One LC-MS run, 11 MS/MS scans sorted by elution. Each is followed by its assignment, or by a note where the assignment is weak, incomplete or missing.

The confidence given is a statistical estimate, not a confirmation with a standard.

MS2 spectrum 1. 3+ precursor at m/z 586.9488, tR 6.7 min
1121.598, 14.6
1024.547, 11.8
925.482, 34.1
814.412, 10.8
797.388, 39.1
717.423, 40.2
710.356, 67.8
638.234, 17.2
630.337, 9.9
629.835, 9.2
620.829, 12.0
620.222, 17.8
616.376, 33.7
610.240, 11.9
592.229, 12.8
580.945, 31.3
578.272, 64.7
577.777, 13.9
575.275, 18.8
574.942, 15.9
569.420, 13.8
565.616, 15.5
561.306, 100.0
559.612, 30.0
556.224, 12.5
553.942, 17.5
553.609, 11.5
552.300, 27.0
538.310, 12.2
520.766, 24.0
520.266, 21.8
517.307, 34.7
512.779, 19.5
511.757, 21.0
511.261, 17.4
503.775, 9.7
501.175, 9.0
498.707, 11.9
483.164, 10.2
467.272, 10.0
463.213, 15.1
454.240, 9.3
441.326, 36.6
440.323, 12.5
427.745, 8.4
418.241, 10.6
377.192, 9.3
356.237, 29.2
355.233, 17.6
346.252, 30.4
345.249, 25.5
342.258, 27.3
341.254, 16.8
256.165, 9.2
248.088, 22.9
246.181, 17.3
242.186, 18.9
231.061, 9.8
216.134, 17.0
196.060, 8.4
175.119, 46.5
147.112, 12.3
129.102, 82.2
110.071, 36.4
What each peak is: 175.12 -> y1 +R, 418.24 -> y3 +KD, 517.31 -> y4 +V, 616.38 -> y5 +V, 717.42 -> y6 +T, 427.75 -> y7^2 +H, 1024.55 -> y9 +P(ox)G, 512.78 -> y9^2, 1121.60 -> y10 +P, 561.31 -> y10^2, 629.84 -> y11^2 +H, 501.18 -> b4, 638.23 -> b5 +H, 503.78 -> y9-H2O^2, 552.30 -> y10-H2O^2, 620.83 -> y11-H2O^2, 483.16 -> b4-H2O, 620.22 -> b5-H2O, 610.24 -> a5, 565.62 -> prec-CH4SO^3, 580.95 -> prec-H2O^3, 110.07 -> Imm-H, 630.34 -> y11^2 isotope
Peptide matches:
1. EM(ox)SHHPP(ox)GHTVVKDR - likely
Neutral mass: 1757.825 Da

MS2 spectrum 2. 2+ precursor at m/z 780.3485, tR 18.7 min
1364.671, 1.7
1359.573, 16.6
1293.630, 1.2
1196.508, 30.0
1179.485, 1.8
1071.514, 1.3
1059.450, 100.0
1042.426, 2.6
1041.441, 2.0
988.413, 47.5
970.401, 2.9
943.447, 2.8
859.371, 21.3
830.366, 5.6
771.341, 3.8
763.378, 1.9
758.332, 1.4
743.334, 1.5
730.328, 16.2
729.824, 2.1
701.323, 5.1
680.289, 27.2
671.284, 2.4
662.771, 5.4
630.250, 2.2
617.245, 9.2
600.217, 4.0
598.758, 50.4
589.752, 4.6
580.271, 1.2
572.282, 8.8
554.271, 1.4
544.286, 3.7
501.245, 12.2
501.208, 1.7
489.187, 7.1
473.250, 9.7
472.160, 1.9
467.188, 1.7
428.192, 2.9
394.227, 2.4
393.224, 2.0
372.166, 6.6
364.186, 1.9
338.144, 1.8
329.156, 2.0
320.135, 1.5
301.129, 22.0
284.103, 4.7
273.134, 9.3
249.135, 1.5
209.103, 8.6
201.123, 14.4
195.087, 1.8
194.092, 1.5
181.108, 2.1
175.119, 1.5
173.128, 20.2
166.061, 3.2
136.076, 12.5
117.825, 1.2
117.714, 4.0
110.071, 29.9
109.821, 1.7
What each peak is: 175.12 -> y1 +R, 329.16 -> y3 +N(-nh3)G, 489.19 -> y4 +C(cam), 617.25 -> y5 +Q, 730.33 -> y6 +I, 859.37 -> y7 +E, 988.41 -> y8 +E, 1059.45 -> y9 +A, 1196.51 -> y10 +H, 598.76 -> y10^2, 1359.57 -> y11 +Y, 680.29 -> y11^2, 729.82 -> y12^2 +V, 201.12 -> b2 +TV, 364.19 -> b3 +Y, 501.25 -> b4 +H, 572.28 -> b5 +A, 701.32 -> b6 +E, 830.37 -> b7 +E, 943.45 -> b8 +I, 1071.51 -> b9 +Q, 472.16 -> y4-NH3, 600.22 -> y5-NH3, 970.40 -> y8-H2O, 1041.44 -> y9-H2O, 1042.43 -> y9-NH3, 1179.49 -> y10-NH3, 589.75 -> y10-H2O^2, 671.28 -> y11-H2O^2, 554.27 -> b5-H2O, 173.13 -> a2, 473.25 -> a4, 544.29 -> a5, 771.34 -> prec-H2O^2, 181.11 -> HA-CO internal, 209.10 -> HA internal, 273.13 -> YH-CO internal, 301.13 -> YH internal, 320.14 -> HAE-H2O internal, 338.14 -> HAE internal, 372.17 -> YHA internal, 467.19 -> HAEE internal, 501.21 -> YHAE internal, 110.07 -> Imm-H, 136.08 -> Imm-Y
Peptide matches:
1. TVYHAEEIQC(cam)N(-nh3)GR - likely
Neutral mass: 1558.682 Da

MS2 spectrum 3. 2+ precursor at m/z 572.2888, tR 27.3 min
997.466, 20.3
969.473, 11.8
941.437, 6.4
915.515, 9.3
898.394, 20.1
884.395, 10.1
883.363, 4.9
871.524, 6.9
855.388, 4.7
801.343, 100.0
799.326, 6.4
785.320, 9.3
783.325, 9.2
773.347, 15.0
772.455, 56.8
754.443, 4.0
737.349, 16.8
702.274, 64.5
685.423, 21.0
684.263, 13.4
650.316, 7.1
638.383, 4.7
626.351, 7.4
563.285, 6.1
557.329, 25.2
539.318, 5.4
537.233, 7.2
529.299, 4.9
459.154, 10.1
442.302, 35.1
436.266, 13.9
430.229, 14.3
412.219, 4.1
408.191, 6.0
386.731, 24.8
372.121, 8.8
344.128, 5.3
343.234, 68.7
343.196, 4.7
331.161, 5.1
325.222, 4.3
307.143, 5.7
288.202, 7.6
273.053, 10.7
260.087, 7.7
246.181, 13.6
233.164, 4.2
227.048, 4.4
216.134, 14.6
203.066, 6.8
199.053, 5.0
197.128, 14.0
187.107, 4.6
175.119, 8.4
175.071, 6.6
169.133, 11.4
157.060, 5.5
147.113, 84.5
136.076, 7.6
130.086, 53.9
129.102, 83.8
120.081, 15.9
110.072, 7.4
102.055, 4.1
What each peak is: 147.11 -> y1 +K, 246.18 -> y2 +V, 343.23 -> y3 +P, 442.30 -> y4 +V, 557.33 -> y5 +D, 685.42 -> y6 +K, 772.46 -> y7 +S, 386.73 -> y7^2, 871.52 -> y8 +V, 436.27 -> y8^2, 273.05 -> b2 +C(pyrocam)E, 372.12 -> b3 +V, 459.15 -> b4 +S, 702.27 -> b6 +KD, 801.34 -> b7 +V, 898.39 -> b8 +P, 997.47 -> b9 +V, 129.10 -> y1-H2O, 130.09 -> y1-NH3, 325.22 -> y3-H2O, 539.32 -> y5-H2O, 754.44 -> y7-H2O, 684.26 -> b6-H2O, 783.33 -> b7-H2O, 344.13 -> a3, 773.35 -> a7, 969.47 -> a9, 563.29 -> prec-H2O^2, 169.13 -> VP-CO internal, 187.11 -> VS internal, 197.13 -> VP internal, 216.13 -> SK internal, 331.16 -> SKD internal, 343.20 -> KDV internal, 430.23 -> VSKD internal, 102.06 -> Imm-E
Peptide matches:
1. C(pyrocam)EVSKDVPVK - likely
Neutral mass: 1142.563 Da

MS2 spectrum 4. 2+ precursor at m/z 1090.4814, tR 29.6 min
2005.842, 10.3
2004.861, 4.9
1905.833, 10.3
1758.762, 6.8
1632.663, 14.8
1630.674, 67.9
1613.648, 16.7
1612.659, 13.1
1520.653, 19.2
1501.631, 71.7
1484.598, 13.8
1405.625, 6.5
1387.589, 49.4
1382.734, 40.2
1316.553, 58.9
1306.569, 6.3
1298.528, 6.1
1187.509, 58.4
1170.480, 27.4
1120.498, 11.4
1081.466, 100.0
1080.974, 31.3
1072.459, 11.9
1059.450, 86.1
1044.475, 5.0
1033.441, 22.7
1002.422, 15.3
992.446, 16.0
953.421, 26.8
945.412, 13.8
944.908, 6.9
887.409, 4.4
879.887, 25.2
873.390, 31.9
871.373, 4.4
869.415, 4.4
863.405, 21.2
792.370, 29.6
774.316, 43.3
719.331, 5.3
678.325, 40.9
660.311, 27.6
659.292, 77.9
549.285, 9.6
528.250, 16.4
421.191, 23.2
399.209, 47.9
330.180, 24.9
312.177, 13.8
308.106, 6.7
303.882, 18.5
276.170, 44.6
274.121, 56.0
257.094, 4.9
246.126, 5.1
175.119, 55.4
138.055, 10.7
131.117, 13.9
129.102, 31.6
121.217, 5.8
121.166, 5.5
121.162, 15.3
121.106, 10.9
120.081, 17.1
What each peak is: 175.12 -> y1 +R, 312.18 -> y2 +H, 399.21 -> y3 +S, 528.25 -> y4 +E, 659.29 -> y5 +M, 774.32 -> y6 +D, 873.39 -> y7 +V, 1002.42 -> y8 +E, 1059.45 -> y9 +G, 1187.51 -> y10 +Q, 1316.55 -> y11 +E, 1387.59 -> y12 +A, 1501.63 -> y13 +N, 1630.67 -> y14 +E, 1758.76 -> y15 +K, 879.89 -> y15^2, 1905.83 -> y16 +F, 953.42 -> y16^2, 1033.44 -> y17^2 +C(cam), 274.12 -> b2 +LC(cam), 421.19 -> b3 +F, 549.29 -> b4 +K, 678.33 -> b5 +E, 792.37 -> b6 +N, 863.41 -> b7 +A, 992.45 -> b8 +E, 1120.50 -> b9 +Q, 1306.57 -> b11 +GE, 1520.65 -> b13 +VD, 1170.48 -> y10-NH3, 1484.60 -> y13-NH3, 1612.66 -> y14-H2O, 1613.65 -> y14-NH3, 871.37 -> y15-NH3^2, 944.91 -> y16-NH3^2, 660.31 -> b5-H2O, 246.13 -> a2, 1080.97 -> prec-H2O^2, 1081.47 -> prec-NH3^2, 276.17 -> FK internal, 308.11 -> C(cam)F internal, 120.08 -> Imm-F, 945.41 -> y16-NH3^2 isotope
Peptide matches:
1. LC(cam)FKENAEQGEVDMESHR picked at isotope +1 - confident
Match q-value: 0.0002
Neutral mass: 2178.948 Da (M+1 peak)
Stretches of unproven order: none

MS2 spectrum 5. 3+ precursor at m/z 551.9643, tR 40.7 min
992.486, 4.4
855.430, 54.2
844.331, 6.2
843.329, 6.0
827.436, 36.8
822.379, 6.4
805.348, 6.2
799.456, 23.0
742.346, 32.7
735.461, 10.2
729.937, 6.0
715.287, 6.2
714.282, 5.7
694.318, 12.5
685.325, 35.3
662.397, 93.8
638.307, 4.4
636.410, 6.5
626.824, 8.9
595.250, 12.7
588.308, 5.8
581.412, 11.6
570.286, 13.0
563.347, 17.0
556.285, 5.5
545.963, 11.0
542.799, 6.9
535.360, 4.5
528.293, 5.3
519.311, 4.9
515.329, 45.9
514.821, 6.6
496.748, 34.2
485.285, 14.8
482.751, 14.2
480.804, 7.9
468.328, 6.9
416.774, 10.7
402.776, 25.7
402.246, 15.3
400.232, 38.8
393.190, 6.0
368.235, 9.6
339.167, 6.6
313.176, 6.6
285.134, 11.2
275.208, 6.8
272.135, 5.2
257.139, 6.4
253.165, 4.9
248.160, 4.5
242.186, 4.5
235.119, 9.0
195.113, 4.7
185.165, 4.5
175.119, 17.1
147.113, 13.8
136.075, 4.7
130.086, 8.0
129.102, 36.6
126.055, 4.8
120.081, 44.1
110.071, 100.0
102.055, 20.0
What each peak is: 175.12 -> y1 +R, 402.25 -> y3 +LN, 515.33 -> y4 +L, 662.40 -> y5 +F, 799.46 -> y6 +H, 400.23 -> y6^2, 485.29 -> y8^2 +GI, 542.80 -> y9^2 +N(deam), 685.33 -> b6, 742.35 -> b7 +G, 855.43 -> b8 +I, 992.49 -> b9 +H, 496.75 -> b9^2, 570.29 -> b10^2 +F, 626.82 -> b11^2 +L, 272.14 -> y2-NH3, 253.17 -> b2-NH3, 827.44 -> a8, 545.96 -> prec-H2O^3, 257.14 -> HF-CO internal, 285.13 -> HF internal, 102.06 -> Imm-E, 110.07 -> Imm-H, 120.08 -> Imm-F
Peptide matches:
1. IRNGEN(deam)GIHFLLNR - probable
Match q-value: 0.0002
Neutral mass: 1652.871 Da
Stretches of unproven order: I1-E5, L12-N13

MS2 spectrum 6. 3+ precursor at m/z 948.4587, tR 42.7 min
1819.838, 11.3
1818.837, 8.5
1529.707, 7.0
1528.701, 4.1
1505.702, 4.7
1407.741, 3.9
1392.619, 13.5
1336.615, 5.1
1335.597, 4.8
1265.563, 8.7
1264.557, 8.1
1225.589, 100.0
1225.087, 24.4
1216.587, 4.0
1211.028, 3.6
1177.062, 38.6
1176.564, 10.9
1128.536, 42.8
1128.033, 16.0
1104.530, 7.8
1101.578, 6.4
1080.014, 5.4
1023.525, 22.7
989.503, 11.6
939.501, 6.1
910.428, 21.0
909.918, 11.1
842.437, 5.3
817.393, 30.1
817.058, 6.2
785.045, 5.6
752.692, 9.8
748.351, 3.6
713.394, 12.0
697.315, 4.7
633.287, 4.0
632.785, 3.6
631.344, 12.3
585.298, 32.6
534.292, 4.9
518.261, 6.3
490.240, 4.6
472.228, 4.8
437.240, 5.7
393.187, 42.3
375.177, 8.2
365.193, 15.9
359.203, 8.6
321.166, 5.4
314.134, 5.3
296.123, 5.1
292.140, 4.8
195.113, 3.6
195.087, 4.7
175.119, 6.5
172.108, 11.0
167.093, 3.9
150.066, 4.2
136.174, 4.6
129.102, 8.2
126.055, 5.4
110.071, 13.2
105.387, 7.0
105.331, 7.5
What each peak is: 175.12 -> y1 +R, 359.20 -> y3 +SP, 585.30 -> y5 +PE, 713.39 -> y6 +K, 842.44 -> y7 +E, 989.50 -> y8 +F, 1104.53 -> y9 +D, 1264.56 -> y10 +C(cam), 632.79 -> y10^2, 1335.60 -> y11 +A, 1392.62 -> y12 +G, 1505.70 -> y13 +L, 1818.84 -> y16 +PSE, 909.92 -> y16^2, 1128.03 -> y20^2, 1176.56 -> y21^2 +P, 1225.09 -> y22^2 +P, 393.19 -> b4, 490.24 -> b5 +P, 1023.53 -> b10, 375.18 -> b4-H2O, 472.23 -> b5-H2O, 365.19 -> a4, 167.09 -> GH-CO internal, 195.09 -> GH internal, 195.11 -> PP internal, 292.14 -> PGH internal, 296.12 -> PSE-H2O internal, 314.13 -> PSE internal, 437.24 -> PPEI internal, 518.26 -> PPPPE internal, 534.29 -> PPPEI internal, 631.34 -> PPPPEI internal, 110.07 -> Imm-H, 633.29 -> y10^2 isotope, 910.43 -> y16^2 isotope, 1128.54 -> y20^2 isotope, 1177.06 -> y21^2 isotope, 1225.59 -> y22^2 isotope, 1265.56 -> y10 isotope, 1819.84 -> y16 isotope
Peptide matches:
1. TPGHPPPPEIPSELGAC(cam)DFEKPESPR picked at isotope +2 - confident
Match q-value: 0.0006
Neutral mass: 2842.354 Da (M+2 peak)
Stretches of unproven order: T1-H4, P7-I10, P11-E13, P22-E23, S24-P25

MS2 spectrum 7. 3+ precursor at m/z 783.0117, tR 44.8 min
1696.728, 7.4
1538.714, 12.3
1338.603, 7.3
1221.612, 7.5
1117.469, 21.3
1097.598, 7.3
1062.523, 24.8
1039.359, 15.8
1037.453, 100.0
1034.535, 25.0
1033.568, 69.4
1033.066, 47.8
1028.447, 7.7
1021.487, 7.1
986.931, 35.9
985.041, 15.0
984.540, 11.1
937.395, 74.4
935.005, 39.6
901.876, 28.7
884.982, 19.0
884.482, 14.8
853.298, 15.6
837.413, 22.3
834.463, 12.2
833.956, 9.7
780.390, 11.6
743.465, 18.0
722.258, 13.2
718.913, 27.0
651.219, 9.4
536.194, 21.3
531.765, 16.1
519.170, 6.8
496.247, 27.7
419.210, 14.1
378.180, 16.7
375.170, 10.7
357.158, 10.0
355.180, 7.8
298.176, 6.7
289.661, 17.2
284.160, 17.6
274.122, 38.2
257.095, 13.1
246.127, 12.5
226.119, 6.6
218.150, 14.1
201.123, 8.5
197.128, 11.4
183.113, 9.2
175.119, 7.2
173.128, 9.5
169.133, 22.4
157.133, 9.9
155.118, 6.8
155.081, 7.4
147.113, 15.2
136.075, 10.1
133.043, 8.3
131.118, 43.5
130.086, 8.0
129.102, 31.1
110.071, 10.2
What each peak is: 147.11 -> y1 +K, 218.15 -> y2 +A, 378.18 -> y3 +C(cam), 853.30 -> y7, 1039.36 -> y9 +GE, 901.88 -> y15^2, 937.40 -> y16^2 +A, 986.93 -> y17^2 +V, 1037.45 -> y18^2 +T, 1117.47 -> y19^2 +C(cam), 274.12 -> b2 +LC(cam), 375.17 -> b3 +T, 129.10 -> y1-H2O, 130.09 -> y1-NH3, 201.12 -> y2-NH3, 1028.45 -> y18-H2O^2, 357.16 -> b3-H2O, 246.13 -> a2, 133.04 -> Imm-C(cam), 136.08 -> Imm-Y
Peptide matches:
1. LC(cam)TVATLRETYGEM(ox)AD(-h2o)C(cam)C(cam)AK - probable
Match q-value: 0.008
Neutral mass: 2346.013 Da
Stretches of unproven order: T6-Y11, G12-E13, M14-C17

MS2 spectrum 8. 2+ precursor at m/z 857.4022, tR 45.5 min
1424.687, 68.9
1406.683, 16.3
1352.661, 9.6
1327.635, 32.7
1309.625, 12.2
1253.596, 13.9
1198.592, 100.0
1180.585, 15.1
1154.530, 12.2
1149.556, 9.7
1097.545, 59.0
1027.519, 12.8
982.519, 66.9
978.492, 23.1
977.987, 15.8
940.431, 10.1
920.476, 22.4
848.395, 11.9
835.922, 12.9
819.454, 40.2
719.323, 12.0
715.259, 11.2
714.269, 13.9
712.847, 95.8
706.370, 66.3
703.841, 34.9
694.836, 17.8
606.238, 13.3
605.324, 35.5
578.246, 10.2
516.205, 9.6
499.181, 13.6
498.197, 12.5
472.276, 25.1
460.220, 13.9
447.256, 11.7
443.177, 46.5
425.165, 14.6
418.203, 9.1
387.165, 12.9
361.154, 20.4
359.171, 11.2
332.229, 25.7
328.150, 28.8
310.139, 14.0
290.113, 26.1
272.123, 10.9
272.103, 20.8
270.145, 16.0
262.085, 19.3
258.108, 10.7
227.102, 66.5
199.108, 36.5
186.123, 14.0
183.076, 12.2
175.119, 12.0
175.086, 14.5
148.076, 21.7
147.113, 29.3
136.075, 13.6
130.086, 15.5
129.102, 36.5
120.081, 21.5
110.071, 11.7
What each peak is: 147.11 -> y1 +K, 332.23 -> y3 +GK, 447.26 -> y4 +D, 605.32 -> y6 +GT, 706.37 -> y7 +T, 819.45 -> y8 +L, 982.52 -> y9 +Y, 1097.55 -> y10 +D, 1198.59 -> y11 +T, 1327.64 -> y12 +E, 1424.69 -> y13 +P, 712.85 -> y13^2, 290.11 -> b2 +(fo)-FN, 387.17 -> b3 +P, 516.21 -> b4 +E, 129.10 -> y1-H2O, 130.09 -> y1-NH3, 1180.59 -> y11-H2O, 1309.63 -> y12-H2O, 1406.68 -> y13-H2O, 703.84 -> y13-H2O^2, 272.10 -> b2-H2O, 498.20 -> b4-H2O, 499.18 -> b4-NH3, 714.27 -> b6-H2O, 715.26 -> b6-NH3, 148.08 -> a1, 359.17 -> a3, 848.40 -> prec-H2O^2, 186.12 -> GK internal, 199.11 -> PE-CO internal, 227.10 -> PE internal, 310.14 -> PET-H2O internal, 328.15 -> PET internal, 443.18 -> PETD internal, 606.24 -> PETDY internal, 719.32 -> PETDYL internal, 120.08 -> Imm-F, 136.08 -> Imm-Y
Peptide matches:
1. (fo)-FNPETDYLTGTDGKK - likely
Neutral mass: 1712.790 Da

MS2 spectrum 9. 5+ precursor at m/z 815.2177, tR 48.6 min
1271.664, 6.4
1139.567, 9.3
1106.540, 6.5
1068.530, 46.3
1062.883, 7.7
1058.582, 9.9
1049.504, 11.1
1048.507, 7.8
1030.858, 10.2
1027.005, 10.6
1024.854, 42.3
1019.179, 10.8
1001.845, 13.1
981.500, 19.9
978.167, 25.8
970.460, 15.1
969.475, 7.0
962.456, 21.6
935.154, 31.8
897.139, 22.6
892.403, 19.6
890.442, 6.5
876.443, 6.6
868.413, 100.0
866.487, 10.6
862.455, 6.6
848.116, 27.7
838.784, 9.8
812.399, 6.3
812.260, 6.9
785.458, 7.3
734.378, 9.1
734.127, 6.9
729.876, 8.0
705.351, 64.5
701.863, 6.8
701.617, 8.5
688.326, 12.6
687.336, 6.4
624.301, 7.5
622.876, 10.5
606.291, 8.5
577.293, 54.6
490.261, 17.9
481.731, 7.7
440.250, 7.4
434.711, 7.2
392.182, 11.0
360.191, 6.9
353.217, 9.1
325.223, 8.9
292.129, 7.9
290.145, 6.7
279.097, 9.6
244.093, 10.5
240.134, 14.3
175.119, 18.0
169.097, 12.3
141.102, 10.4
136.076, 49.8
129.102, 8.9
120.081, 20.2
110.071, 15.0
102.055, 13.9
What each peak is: 175.12 -> y1 +R, 290.15 -> y2 +D, 490.26 -> y4 +SI, 577.29 -> y5 +S, 705.35 -> y6 +Q, 868.41 -> y7 +Y, 434.71 -> y7^2, 981.50 -> y8 +L, 1068.53 -> y9 +S, 1139.57 -> y10 +A, 169.10 -> b2 +AP, 240.13 -> b3 +A, 353.22 -> b4 +L, 440.25 -> b5 +S, 622.88 -> b12^2, 785.46 -> b15^2 +PLD, 1271.66 -> b24^2, 848.12 -> b24^3, 897.14 -> b25^3 +F, 935.15 -> b26^3 +N, 978.17 -> b27^3 +E, 1001.85 -> b28^3 +A, 1030.86 -> b29^3 +S, 687.34 -> y6-H2O, 688.33 -> y6-NH3, 141.10 -> a2, 325.22 -> a4, 244.09 -> QD internal, 279.10 -> DY internal, 292.13 -> YQ internal, 392.18 -> LDY internal, 102.06 -> Imm-E, 110.07 -> Imm-H, 120.08 -> Imm-F, 136.08 -> Imm-Y
Peptide matches:
1. APALSPTRPPKKPLDYVQDHSSGVFNEASLYQSSIDR picked at isotope +1 - confident
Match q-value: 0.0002
Neutral mass: 4071.052 Da (M+1 peak)
Stretches of unproven order: A1-P2, P6-K12, P13-D15, Y16-V24, S34-I35

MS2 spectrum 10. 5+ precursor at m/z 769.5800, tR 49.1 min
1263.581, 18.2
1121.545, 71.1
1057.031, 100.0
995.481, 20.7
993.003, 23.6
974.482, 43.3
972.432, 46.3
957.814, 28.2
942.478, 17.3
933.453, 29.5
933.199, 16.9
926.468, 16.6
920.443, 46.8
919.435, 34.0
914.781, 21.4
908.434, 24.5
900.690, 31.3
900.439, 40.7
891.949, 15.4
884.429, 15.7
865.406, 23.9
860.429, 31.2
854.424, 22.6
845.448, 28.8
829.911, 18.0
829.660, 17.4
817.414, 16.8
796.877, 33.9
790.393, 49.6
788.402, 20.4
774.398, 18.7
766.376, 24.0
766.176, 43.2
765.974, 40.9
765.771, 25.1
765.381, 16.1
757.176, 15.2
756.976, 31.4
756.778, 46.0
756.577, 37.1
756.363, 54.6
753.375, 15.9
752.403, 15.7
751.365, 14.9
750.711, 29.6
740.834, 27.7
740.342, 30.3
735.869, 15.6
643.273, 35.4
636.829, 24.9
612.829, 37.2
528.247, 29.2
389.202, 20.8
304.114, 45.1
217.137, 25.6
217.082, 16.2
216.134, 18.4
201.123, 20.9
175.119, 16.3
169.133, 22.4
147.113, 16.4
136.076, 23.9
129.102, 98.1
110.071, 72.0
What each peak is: 147.11 -> y1 +K, 528.25 -> y4 +FM(ox)S, 643.27 -> y5 +D, 756.36 -> y6 +L, 972.43 -> y8 +SE, 1263.58 -> y10 +YK, 740.34 -> y12^2 +SE, 796.88 -> y13^2 +L, 865.41 -> y14^2 +H, 891.95 -> b15^2, 942.48 -> b16^2 +T, 993.00 -> b17^2 +T, 1057.03 -> b18^2 +Q, 750.71 -> b19^3 +H, 788.40 -> b20^3 +L, 817.41 -> b21^3 +S, 860.43 -> b22^3 +E, 914.78 -> b23^3 +Y, 129.10 -> y1-H2O, 216.13 -> y2-H2O, 908.43 -> y8-CH4SO, 1121.55 -> y19-H2O^2, 217.14 -> a2, 765.77 -> prec-NH3^5, 201.12 -> VT internal, 217.08 -> SE internal, 110.07 -> Imm-H, 136.08 -> Imm-Y, 765.97 -> prec-NH3^5 isotope, 766.18 -> prec-NH3^5 2nd isotope, 766.38 -> prec-NH3^5 3rd isotope
Peptide matches:
1. IMAEREDEELLRPVTTTQHLSEYKSELDFM(ox)SK picked at isotope +2 - probable
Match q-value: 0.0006
Neutral mass: 3842.864 Da (M+2 peak)
Stretches of unproven order: I1-T15, S25-E26, F29-S31

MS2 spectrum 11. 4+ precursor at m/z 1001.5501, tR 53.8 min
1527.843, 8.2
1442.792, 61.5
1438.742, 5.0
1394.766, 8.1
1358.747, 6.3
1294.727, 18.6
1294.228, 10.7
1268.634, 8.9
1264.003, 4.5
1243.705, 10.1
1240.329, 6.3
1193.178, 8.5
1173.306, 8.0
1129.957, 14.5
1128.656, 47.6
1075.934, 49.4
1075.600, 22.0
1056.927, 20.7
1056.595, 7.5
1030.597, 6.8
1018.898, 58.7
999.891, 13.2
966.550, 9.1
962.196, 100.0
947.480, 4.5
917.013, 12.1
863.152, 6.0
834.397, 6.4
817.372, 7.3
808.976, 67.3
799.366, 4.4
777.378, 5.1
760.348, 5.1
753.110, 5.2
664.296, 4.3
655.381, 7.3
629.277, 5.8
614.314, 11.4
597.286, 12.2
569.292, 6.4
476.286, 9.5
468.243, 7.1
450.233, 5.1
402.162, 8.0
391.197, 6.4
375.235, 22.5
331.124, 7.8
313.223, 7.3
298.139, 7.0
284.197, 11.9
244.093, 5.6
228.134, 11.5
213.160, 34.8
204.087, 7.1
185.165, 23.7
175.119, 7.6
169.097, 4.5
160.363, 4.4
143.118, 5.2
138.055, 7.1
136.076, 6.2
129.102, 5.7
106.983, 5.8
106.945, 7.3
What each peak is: 175.12 -> y1 +R, 375.24 -> y3 +VT, 655.38 -> y12^2, 808.98 -> y15^2 +PPL, 917.01 -> y17^2 +SE, 966.55 -> y18^2 +V, 1030.60 -> y19^2 +K, 1128.66 -> y21^2 +PV, 1193.18 -> y22^2 +E, 1243.71 -> y23^2 +T, 1294.23 -> y24^2 +T, 863.15 -> y24^3, 1358.75 -> y25^2 +E, 1442.79 -> y27^2 +PA, 962.20 -> y27^3, 999.89 -> y28^3 +L, 1527.84 -> y29^2 +G, 1018.90 -> y29^3, 1056.60 -> y30^3 +I, 1075.60 -> y31^3 +G, 1129.96 -> y32^3 +Y, 213.16 -> b2 +VL, 284.20 -> b3 +A, 614.31 -> b6 +SNE, 777.38 -> b7 +Y, 834.40 -> b8 +G, 947.48 -> b9 +I, 468.24 -> b5-NH3, 597.29 -> b6-NH3, 760.35 -> b7-NH3, 817.37 -> b8-NH3, 185.17 -> a2, 169.10 -> PA internal, 228.13 -> GIG internal, 244.09 -> NE internal, 298.14 -> PAE internal, 331.12 -> SNE internal, 391.20 -> YGIG internal, 402.16 -> ASNE internal, 629.28 -> PAETTE internal, 136.08 -> Imm-Y, 1056.93 -> y30^3 isotope, 1075.93 -> y31^3 isotope, 1294.73 -> y24^2 isotope
Peptide matches:
1. VLASNEYGIGLPAETTEPVKVSEPPLPPGRVTLVDVTR picked at isotope +2 - confident
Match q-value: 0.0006
Neutral mass: 4002.171 Da (M+2 peak)
Stretches of unproven order: V1-L2, S4-E6, P12-A13, P18-V19, S22-E23, P24-L26, P27-D35, V36-T37

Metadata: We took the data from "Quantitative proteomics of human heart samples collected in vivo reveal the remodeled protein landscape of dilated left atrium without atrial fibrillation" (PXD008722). Sample origin: Homo sapiens. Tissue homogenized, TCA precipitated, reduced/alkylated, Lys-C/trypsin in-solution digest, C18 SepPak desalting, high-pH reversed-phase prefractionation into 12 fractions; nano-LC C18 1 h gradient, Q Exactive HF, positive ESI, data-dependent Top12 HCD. Sample conditions: material: right atrium biopsy; clinical group: mitral valve regurgitation; fraction: 4. The proteins were cleaved with trypsin. Fragmented using HCD.